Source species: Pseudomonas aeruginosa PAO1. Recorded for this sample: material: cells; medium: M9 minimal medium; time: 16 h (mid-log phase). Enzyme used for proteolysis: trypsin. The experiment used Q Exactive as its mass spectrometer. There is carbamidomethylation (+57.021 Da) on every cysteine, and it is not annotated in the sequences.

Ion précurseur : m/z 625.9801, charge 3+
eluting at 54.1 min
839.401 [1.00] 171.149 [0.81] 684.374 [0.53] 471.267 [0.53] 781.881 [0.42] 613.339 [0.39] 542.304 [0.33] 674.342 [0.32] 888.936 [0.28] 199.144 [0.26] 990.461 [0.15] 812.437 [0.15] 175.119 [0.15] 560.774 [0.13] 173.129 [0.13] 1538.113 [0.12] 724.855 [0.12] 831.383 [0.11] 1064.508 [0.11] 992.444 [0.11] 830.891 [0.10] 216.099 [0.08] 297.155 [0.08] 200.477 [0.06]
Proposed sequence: unknown
Precursor neutral mass: 1874.918 Da